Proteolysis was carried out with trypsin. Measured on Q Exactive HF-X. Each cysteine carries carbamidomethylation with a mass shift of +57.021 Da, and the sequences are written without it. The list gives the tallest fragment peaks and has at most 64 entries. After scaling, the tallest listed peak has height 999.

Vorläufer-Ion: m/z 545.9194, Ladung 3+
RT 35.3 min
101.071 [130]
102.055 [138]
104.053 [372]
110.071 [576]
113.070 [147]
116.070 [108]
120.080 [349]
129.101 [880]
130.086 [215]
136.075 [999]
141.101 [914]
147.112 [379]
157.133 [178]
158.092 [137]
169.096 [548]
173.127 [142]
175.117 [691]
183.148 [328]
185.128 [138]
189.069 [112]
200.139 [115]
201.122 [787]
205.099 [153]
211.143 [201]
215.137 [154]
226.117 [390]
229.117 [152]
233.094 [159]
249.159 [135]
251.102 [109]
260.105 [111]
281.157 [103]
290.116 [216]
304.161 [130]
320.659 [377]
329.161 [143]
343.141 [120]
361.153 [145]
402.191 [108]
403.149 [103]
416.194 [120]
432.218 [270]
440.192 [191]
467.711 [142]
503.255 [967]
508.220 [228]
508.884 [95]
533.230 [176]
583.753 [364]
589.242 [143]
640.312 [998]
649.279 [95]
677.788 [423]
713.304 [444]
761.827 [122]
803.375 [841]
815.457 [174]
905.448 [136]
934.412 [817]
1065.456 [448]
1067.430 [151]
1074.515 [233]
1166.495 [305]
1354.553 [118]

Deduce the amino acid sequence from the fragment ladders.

For precursor m/z 545.9194 and charge 3+: neutral mass 1634.736 Da.

From a start of water plus a proton (19.018), the y ions read from the C-terminal end:
y1 175.117: +156.099 = R
y2 304.161: +129.044 = E
y3 432.218: +128.057 = Q
y4 503.255: +71.037 = A
y5 640.312: +137.057 = H
y6 803.375: +163.063 = Y
y7 934.412: +131.037 = M
y8 1065.456: +131.044 = M
y9 1166.495: +101.039 = T
y11 1354.553: +188.058 = a gap that could be G + M
Final y -> MH+: 281.19 = a gap of unknown composition

What the steps support is <281.19><188.058>TMMYHAQER; they leave the rest open.

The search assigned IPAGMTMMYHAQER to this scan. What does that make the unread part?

- IPA: calculated 281.174, observed 281.19
- GM: calculated 188.062, observed 188.058
Total: 1634.737 Da calculated, 1634.736 Da from the precursor.

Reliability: 0.99
Peaks accounted for: 101.071 (immonium Q), 102.055 (immonium E), 104.053 (immonium M), 110.071 (immonium H), 136.075 (immonium Y), 141.101 (internal-PA-CO), 158.092 (y1-NH3), 169.096 (internal-PA), 175.117 (y1), 183.148 (a2), 189.069 (internal-GM), 205.099 (internal-MT-CO), 211.143 (b2), 226.117 (internal-PAG), 233.094 (internal-MT), 260.105 (internal-AGM), 290.116 (internal-GMT), 304.161 (y2), 320.659 (y5++), 361.153 (internal-AGMT), 402.191 (y6++), 432.218 (y3), 467.711 (y7++), 503.255 (y4), 508.220 (y13+++), 533.230 (y8++), 583.753 (y9++), 589.242 (internal-PAGMTM), 640.312 (y5), 649.279 (y10++), 677.788 (y11++), 713.304 (y12++), 761.827 (y13++), 803.375 (y6), 934.412 (y7), 1065.456 (y8), 1166.495 (y9), 1354.553 (y11)